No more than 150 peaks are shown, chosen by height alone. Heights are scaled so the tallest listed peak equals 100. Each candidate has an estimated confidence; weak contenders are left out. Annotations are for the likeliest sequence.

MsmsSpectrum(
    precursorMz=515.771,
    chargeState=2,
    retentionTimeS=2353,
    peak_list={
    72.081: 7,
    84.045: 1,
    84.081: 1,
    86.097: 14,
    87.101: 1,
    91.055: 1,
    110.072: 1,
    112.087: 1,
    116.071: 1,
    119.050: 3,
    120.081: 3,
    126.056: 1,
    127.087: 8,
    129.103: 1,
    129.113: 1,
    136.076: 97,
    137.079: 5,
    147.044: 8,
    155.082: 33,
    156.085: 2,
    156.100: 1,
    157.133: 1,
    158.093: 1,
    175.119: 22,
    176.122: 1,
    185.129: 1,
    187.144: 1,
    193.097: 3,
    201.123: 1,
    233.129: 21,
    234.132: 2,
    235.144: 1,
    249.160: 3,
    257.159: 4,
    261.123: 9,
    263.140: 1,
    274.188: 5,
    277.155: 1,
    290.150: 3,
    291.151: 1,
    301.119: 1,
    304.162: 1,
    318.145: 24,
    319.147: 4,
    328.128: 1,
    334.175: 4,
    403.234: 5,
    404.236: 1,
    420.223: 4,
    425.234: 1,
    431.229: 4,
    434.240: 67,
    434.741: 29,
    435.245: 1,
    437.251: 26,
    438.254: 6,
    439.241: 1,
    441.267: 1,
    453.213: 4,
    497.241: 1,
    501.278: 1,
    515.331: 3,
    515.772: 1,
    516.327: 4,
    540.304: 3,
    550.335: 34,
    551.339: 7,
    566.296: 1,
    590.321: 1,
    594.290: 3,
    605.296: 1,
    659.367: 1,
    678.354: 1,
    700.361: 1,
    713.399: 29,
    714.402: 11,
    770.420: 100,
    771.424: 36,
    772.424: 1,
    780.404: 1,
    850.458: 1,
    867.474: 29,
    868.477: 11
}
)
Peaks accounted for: {"175.119": "y1+ +R", "274.188": "y2+ +V", "437.251": "y3+ +Y", "550.335": "y4+ +I", "713.399": "y5+ +Y", "770.420": "y6+ +G", "867.474": "y7+ +P", "434.240": "y7++", "261.123": "b2+ +YP", "318.145": "b3+ +G", "594.290": "b5+ +YI", "158.093": "y1-NH3+", "257.159": "y2-NH3+", "420.223": "y3-NH3+", "233.129": "a2+", "290.150": "a3+", "566.296": "a5+", "515.772": "parent++", "127.087": "int PG-CO", "155.082": "int PG", "235.144": "int YV-CO", "249.160": "int YI-CO", "263.140": "int YV", "277.155": "int YI", "334.175": "int GYI", "431.229": "int PGYI", "497.241": "int GYIY", "72.081": "imm V", "86.097": "imm L/I", "112.087": "imm R-NH3", "129.113": "imm R", "136.076": "imm Y", "87.101": "imm L/I M+1", "137.079": "imm Y M+1", "156.085": "int PG M+1", "176.122": "y1+ M+1", "234.132": "a2+ M+1", "291.151": "a3+ M+1", "319.147": "b3+ M+1", "434.741": "y7++ M+1", "435.245": "y7++ M+2", "438.254": "y3+ M+1", "551.339": "y4+ M+1", "714.402": "y5+ M+1", "771.424": "y6+ M+1", "772.424": "y6+ M+2", "868.477": "y7+ M+1"}
Call: YPGYIYVR (confidence 0.99)
Molecular formula: C51H71N11O12; Calculated monoisotopic mass: 1029.5284 Da; Backbone bonds with an ion: 7 of 7; From protein: Transcription termination/antitermination protein NusG (nusG, Q0RRT7); Organism: Frankia alni; Precursor neutral mass: 1029.527 Da; Residues the ladder does not order: none

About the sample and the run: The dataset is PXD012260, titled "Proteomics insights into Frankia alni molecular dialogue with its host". The sample was taken from Frankia alni ACN14a. For digestion, trypsin was used. Tandem mass spectra were obtained on Q Exactive.